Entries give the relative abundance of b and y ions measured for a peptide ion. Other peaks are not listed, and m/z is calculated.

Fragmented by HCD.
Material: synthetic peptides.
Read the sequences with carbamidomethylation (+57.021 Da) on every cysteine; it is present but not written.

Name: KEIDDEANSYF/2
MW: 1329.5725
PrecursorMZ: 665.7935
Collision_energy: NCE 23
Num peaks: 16
166.09 55 y1
329.15 36 y2
371.23 4 b3
401.18 1 b7(2+)
416.18 6 y3
458.21 5 b8(2+)
486.26 4 b4
501.72 37 b9(2+)
530.22 4 y4
583.25 7 b10(2+)
601.28 7 b5
730.33 11 b6
801.36 17 b7
915.41 27 b8
1002.44 100 b9
1165.50 58 b10

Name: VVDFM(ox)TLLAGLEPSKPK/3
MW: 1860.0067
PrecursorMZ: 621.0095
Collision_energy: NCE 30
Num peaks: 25
147.11 5 y1
199.14 44 b2
244.17 26 y2
278.68 8 y5(2+)
314.17 12 b3
428.25 7 y8(2+)
463.77 7 y9(2+)
520.31 4 y10(2+)
556.35 72 y5
627.38 6 y12(2+)
685.39 16 y6
700.89 10 y13(2+)
709.32 6 b6
774.43 21 y14(2+)
798.47 8 y7
822.41 13 b7
831.94 100 y15(2+)
855.49 46 y8
881.48 24 y16(2+)
926.53 57 y9
935.49 6 b8
1039.61 33 y10
1063.55 4 b10
1152.70 4 y11
1253.75 6 y12

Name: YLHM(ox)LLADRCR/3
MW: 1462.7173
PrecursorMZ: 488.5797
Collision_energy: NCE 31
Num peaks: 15
175.12 4 y1
246.13 16 y3(2+)
277.15 8 b2
335.15 3 y2
339.16 4 y5(2+)
395.70 7 y6(2+)
414.21 15 b3
452.25 23 y7(2+)
491.25 9 y3
525.76 44 y8(2+)
594.29 100 y9(2+)
650.83 15 y10(2+)
674.33 2 b5
677.31 1 y5
787.42 2 b6

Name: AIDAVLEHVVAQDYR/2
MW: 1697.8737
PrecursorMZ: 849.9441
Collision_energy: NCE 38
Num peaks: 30
175.12 20 y1
185.13 20 b2
300.16 71 b3
338.18 100 y2
371.19 40 b4
453.21 5 y3
470.26 15 b5
494.25 5 y8(2+)
524.30 1 b10(2+)
558.78 1 y9(2+)
559.81 1 b11(2+)
581.27 5 y4
583.34 3 b6
615.32 1 y10(2+)
652.30 17 y5
700.37 1 y12(2+)
712.39 3 b7
751.37 33 y6
757.88 1 y13(2+)
849.45 10 b8
850.44 30 y7
948.51 5 b9
987.50 37 y8
1047.58 2 b10
1116.54 25 y9
1229.63 29 y10
1328.70 6 y11
1361.71 1 b13
1399.73 3 y12
1514.76 4 y13

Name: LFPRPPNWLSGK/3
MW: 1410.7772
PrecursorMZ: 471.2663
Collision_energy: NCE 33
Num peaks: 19
147.11 7 y1
204.13 14 y2
261.16 8 b2
291.17 24 y3
295.67 1 y5(2+)
404.25 6 y4
449.74 3 y8(2+)
504.77 1 b8(2+)
527.79 3 y9(2+)
561.32 1 b9(2+)
576.32 100 y10(2+)
590.33 2 y5
649.85 7 y11(2+)
704.37 1 y6
801.43 1 y7
822.46 1 b7
898.48 18 y8
1008.54 1 b8
1054.58 1 y9

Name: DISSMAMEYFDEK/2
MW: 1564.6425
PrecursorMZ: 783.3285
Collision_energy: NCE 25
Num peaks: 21
147.11 6 y1
229.12 49 b2
276.16 9 y2
316.15 15 b3
391.18 18 y3
403.18 6 b4
534.22 5 b5
538.25 21 y4
582.24 7 y9(2+)
605.26 14 b6
669.27 7 y11(2+)
701.31 29 y5
736.30 5 b7
830.36 37 y6
865.34 5 b8
961.40 69 y7
1028.41 2 b9
1032.43 100 y8
1163.47 37 y9
1250.51 31 y10
1337.54 71 y11

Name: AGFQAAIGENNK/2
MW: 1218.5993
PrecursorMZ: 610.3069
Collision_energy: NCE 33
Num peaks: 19
129.07 5 b2
147.11 7 y1
261.16 13 y2
276.13 57 b3
337.68 2 y6(2+)
375.20 26 y3
404.19 19 b4
472.74 2 y9(2+)
475.23 16 b5
504.24 11 y4
546.27 17 b6
546.28 17 y10(2+)
561.26 100 y5
659.35 3 b7
674.35 55 y6
745.38 71 y7
816.42 84 y8
944.48 11 y9
1091.55 1 y10

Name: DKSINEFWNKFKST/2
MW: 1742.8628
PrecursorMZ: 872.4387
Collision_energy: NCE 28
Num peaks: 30
120.07 1 y1
207.10 3 y2
244.13 30 b2
331.16 21 b3
335.19 42 y3
444.25 12 b4
482.26 18 y4
558.29 7 b5
610.36 13 y5
631.81 2 b10(2+)
650.82 2 y10(2+)
687.33 13 b6
705.35 25 b11(2+)
707.36 4 y11(2+)
724.40 18 y6
750.88 22 y12(2+)
769.39 100 b12(2+)
812.91 54 b13(2+)
814.93 30 y13(2+)
834.40 13 b7
910.48 18 y7
1020.48 9 b8
1057.55 16 y8
1134.52 6 b9
1186.59 8 y9
1262.62 12 b10
1300.63 18 y10
1409.68 6 b11
1413.72 3 y11
1500.75 3 y12

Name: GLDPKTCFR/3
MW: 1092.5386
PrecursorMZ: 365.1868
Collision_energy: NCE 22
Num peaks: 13
171.11 11 b2
175.12 1 y1
286.14 3 b3
292.14 1 y4(2+)
322.19 1 y2
356.18 5 y5(2+)
404.71 100 y6(2+)
462.22 18 y7(2+)
482.22 2 y3
518.77 1 y8(2+)
583.27 13 y4
711.36 3 y5
808.41 1 y6

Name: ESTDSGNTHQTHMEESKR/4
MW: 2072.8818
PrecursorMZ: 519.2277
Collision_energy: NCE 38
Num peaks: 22
175.12 71 y1
217.08 39 b2
390.19 26 y6(2+)
390.25 35 y3
428.20 19 y10(3+)
458.72 27 y7(2+)
461.89 11 y11(3+)
509.24 18 y8(2+)
518.91 23 y13(3+)
519.29 53 y4
547.92 48 y14(3+)
573.27 21 y9(2+)
586.26 11 y15(3+)
641.80 54 y10(2+)
648.33 93 y5
692.33 38 y11(2+)
777.86 33 y13(2+)
779.37 100 y6
821.37 34 y14(2+)
916.43 28 y7
1017.48 43 y8
1145.54 26 y9